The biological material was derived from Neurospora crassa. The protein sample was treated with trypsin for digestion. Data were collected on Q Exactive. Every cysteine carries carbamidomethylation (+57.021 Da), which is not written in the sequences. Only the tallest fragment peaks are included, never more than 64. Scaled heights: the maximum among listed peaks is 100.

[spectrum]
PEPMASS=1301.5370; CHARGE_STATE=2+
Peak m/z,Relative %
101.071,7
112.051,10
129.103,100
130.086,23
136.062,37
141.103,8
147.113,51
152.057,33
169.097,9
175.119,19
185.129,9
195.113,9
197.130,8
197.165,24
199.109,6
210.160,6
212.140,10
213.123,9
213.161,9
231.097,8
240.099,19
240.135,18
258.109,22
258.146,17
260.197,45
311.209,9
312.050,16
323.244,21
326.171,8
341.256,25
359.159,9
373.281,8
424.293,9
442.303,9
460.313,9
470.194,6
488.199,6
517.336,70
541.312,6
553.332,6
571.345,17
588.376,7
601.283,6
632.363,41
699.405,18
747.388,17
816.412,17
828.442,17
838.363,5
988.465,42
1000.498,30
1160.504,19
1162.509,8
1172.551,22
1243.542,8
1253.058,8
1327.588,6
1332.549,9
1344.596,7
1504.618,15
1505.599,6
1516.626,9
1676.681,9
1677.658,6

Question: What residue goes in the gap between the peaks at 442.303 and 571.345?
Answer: Gap of 129.042 observed, consistent with residue mass 129.043 for glutamate (E).

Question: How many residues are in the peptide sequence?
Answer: Residues: 25.

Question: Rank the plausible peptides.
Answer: KVLTEQEGDGDGDGDGDS(ph)DDGSIIK, 99%

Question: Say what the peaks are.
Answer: 129.103 [y1-H2O], 517.336 [y5], 147.113 [y1], 260.197 [y2], 988.465 [y10-H3PO4], 632.363 [y6], 1000.498 [b9], 341.256 [b3], 130.086 [y1-NH3], 258.109 [internal EQ], 1172.551 [b11], 323.244 [b3-H2O], 1160.504 [y12-H3PO4], 240.099 [internal EQ-H2O], 240.135 [internal GSI-H2O], 699.405 [b6], 747.388 [y7], 571.345 [b5], 258.146 [internal GSI], 828.442 [b7], 816.412 [y8-H3PO4], 1504.618 [y16-H3PO4], 1332.549 [y14-H3PO4], 359.159 [internal TEQ], 424.293 [b4-H2O], 213.161 [internal VL], 460.313 [y4], 442.303 [b4], 231.097 [internal TE], 373.281 [y3], 1344.596 [b13], 101.071 [imm(Q)], 553.332 [b5-H2O], 210.160 [b2-H2O], 488.199 [internal TEQE]

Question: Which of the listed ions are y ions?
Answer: y1, y2, y3, y4, y5, y6 and y7.

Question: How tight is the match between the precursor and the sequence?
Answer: By calculation the m/z is 1301.5374, which means an error of -0.3 ppm.

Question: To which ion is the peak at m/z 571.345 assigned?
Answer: The peak at m/z 571.345 is assigned to b5, which represents the first 5 residues (KVLTE), charge 1+.